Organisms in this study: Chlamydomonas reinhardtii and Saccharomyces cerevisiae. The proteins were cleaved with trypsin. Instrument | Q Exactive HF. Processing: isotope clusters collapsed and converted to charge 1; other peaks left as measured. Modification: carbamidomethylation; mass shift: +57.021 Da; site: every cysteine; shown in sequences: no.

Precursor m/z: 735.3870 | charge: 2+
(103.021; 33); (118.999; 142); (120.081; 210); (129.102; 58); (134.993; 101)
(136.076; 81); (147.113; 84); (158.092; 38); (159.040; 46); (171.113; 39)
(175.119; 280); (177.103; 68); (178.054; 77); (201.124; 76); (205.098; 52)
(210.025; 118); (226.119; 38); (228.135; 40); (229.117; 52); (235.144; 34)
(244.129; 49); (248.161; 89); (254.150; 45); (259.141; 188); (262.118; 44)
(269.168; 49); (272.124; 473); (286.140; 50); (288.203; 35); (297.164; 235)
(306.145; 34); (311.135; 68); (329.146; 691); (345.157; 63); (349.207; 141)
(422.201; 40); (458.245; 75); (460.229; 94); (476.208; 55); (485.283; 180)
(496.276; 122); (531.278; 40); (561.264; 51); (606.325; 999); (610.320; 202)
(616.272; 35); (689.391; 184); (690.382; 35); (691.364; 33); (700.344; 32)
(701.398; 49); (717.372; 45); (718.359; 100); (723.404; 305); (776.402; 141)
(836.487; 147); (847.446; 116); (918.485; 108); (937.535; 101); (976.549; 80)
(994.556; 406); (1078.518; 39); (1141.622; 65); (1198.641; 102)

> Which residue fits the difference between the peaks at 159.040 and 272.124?
With a residue mass of 113.084, leucine or isoleucine (L/I) matches the gap of 113.084.

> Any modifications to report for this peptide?
Yes, the following: carbamylation on the N-terminus.

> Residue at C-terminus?
That is lysine (K).

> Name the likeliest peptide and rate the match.
(carb)-DLGFGTILNFTTK
ID confidence: 85%
Not ruled out: none in contention

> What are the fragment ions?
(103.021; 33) [?]; (118.999; 142) [?]; (120.081; 210) [imm F]; (129.102; 58) [y1-H2O]; (134.993; 101) [?]
(136.076; 81) [?]; (147.113; 84) [y1]; (158.092; 38) [?]; (159.040; 46) [b1]; (171.113; 39) [internal LG]
(175.119; 280) [?]; (177.103; 68) [internal GF-CO]; (178.054; 77) [?]; (201.124; 76) [?]; (205.098; 52) [internal GF]
(210.025; 118) [?]; (226.119; 38) [?]; (228.135; 40) [internal LN]; (229.117; 52) [?]; (235.144; 34) [?]
(244.129; 49) [a2]; (248.161; 89) [y2]; (254.150; 45) [?]; (259.141; 188) [?]; (262.118; 44) [internal NF]
(269.168; 49) [?]; (272.124; 473) [b2]; (286.140; 50) [?]; (288.203; 35) [?]; (297.164; 235) [?]
(306.145; 34) [internal FGT]; (311.135; 68) [b3-H2O]; (329.146; 691) [b3]; (345.157; 63) [?]; (349.207; 141) [y3]
(422.201; 40) [?]; (458.245; 75) [?]; (460.229; 94) [?]; (476.208; 55) [?]; (485.283; 180) [?]
(496.276; 122) [y4]; (531.278; 40) [?]; (561.264; 51) [?]; (606.325; 999) [?]; (610.320; 202) [y5]
(616.272; 35) [b6-H2O]; (689.391; 184) [?]; (690.382; 35) [?]; (691.364; 33) [?]; (700.344; 32) [?]
(701.398; 49) [?]; (717.372; 45) [?]; (718.359; 100) [?]; (723.404; 305) [y6]; (776.402; 141) [?]
(836.487; 147) [y7]; (847.446; 116) [?]; (918.485; 108) [?]; (937.535; 101) [y8]; (976.549; 80) [y9-H2O]
(994.556; 406) [y9]; (1078.518; 39) [?]; (1141.622; 65) [y10]; (1198.641; 102) [y11]

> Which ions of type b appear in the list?
b1, b2 and b3.

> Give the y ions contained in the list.
y1, y2, y3, y4, y5, y6, y7, y8, y9, y10 and y11.